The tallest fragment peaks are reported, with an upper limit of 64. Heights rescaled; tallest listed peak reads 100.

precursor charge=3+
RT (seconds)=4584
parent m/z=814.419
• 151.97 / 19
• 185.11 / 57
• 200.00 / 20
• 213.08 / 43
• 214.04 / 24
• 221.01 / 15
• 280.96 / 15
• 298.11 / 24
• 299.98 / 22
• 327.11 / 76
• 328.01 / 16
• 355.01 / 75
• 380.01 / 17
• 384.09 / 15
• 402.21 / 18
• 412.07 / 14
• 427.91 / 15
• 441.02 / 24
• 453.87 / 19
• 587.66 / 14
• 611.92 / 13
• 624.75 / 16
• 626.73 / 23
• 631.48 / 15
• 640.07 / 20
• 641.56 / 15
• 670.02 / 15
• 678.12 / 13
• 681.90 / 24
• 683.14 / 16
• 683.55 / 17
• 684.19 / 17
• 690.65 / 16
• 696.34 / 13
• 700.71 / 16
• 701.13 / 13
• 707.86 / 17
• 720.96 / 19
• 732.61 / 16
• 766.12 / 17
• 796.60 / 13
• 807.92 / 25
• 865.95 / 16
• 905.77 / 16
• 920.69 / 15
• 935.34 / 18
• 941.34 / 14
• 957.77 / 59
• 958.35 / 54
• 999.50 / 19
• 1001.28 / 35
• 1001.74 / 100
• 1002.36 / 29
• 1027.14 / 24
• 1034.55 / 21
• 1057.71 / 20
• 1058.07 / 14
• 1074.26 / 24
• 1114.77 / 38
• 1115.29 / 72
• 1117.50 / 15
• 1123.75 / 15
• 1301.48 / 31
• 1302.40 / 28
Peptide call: IVNISSVNGQKGQFGQTNYSTAK, probability 0.90
Chemical formula: C105H169N31O36
Calculated mass: 2440.2347 Da
Intensity explained: 34%
From protein: Acetoacetyl-CoA reductase (phaB, P14697)
Taxon: Cupriavidus necator
Measured neutral mass: 2440.235 Da
Order not fixed by the main ion series: I1-V2, S6-N8, G9-K11, G12-K23
What each peak is:
  185.11 a2
  200.00 y2-H2O
  213.08 b2
  327.11 b3
  696.34 b7-NH3
  807.92 y15^2
  957.77 y18^2
  1001.74 y19^2
  1058.07 y20^2
  1115.29 y21^2
  1301.48 y12
  1302.40 y12 isotope

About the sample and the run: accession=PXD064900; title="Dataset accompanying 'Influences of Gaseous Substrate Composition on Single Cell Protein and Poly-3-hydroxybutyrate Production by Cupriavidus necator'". Sample: Cupriavidus necator H16. Protease used: trypsin. Tandem mass spectra were obtained on Orbitrap Fusion Lumos. The fragment scans are low resolution (about ±0.5 m/z).